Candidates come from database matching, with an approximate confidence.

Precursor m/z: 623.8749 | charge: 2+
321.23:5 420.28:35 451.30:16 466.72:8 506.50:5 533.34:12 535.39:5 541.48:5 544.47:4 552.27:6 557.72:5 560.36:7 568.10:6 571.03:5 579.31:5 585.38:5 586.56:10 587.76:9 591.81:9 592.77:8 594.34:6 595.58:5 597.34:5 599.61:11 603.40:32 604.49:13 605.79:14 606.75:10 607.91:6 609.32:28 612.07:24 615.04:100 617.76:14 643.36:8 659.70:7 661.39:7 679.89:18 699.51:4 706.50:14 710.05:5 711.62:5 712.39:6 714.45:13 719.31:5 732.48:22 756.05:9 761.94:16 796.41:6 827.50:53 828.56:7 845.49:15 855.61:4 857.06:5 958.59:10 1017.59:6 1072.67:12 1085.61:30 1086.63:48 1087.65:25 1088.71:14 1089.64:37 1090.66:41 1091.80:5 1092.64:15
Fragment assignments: y8 = 827.50; b1 = 420.28; b2 = 533.34; b4 = 661.39; b5 = 732.48; b6 = 845.49; b7 = 958.59; b8 = 1072.67; y7 or b5-H2O = 714.45; parent-H2O 2+ = 615.04; y8 M+1 = 828.56
Top hit: (+304.21)-DLAGALINR
ID confidence: 99%
Mods: a TMTpro tag on the N-terminus | Formula: C48[13C]7H96N14[15N]2O16 | Theoretical neutral mass: 1245.7366 Da | Precursor mass error: -1.1 ppm | Bonds covered: 7 of 8 | Protein's organism: Drosophila melanogaster | Residues the ladder does not order: A3-G4

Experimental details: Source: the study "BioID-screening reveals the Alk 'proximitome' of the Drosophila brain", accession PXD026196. Sample: Drosophila melanogaster. The sample: material: larval brain; extract: streptavidin pull-down of biotinylated proteins. The sample was digested using trypsin. Peptides were fragmented with CID and the spectra were recorded on Orbitrap Fusion Lumos. Fragments were measured at unit resolution, so match them within 0.5 m/z.